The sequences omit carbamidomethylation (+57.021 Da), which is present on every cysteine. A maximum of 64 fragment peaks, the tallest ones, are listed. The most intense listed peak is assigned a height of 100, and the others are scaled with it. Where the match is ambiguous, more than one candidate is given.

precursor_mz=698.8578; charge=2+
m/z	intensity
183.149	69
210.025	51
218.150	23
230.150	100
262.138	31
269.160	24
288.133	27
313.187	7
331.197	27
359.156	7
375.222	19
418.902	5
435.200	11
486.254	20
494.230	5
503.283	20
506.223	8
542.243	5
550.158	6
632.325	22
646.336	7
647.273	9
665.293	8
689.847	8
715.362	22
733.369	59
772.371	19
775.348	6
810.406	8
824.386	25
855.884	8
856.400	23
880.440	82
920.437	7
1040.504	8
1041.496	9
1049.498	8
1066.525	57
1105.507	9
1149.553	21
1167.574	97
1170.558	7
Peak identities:
| m/z | ion |
|---|---|
| 262.138 | y2 |
| 375.222 | y3 |
| 503.283 | y4 |
| 632.325 | y5 |
| 733.369 | y6 |
| 880.440 | y7 |
| 1066.525 | y8 |
| 1167.574 | y9 |
| 230.150 | b2 |
| 331.197 | b3 |
| 486.254 | y4-NH3 |
| 715.362 | y6-H2O |
| 1049.498 | y8-NH3 |
| 1149.553 | y9-H2O |
| 313.187 | b3-H2O |
| 646.336 | b5-H2O |
| 689.847 | precursor-H2O 2+ |
| 288.133 | internal-TW |
| 359.156 | internal-TEQ |
| 435.200 | internal-TWF |
| 506.223 | internal-FTEQ |
Top candidate: TKTWFTEQLDK
Chance of being right: 99%
Modifications: none; Theoretical neutral mass: 1395.7034 Da; Error: -1.7 ppm; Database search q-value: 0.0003; Stretches of unproven order: T1-K2, D10-K11

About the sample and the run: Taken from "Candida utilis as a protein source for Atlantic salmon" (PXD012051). Species: Salmo salar. Conditions of this sample: material: blood plasma. Cleaved with trypsin. Instrument | Q Exactive.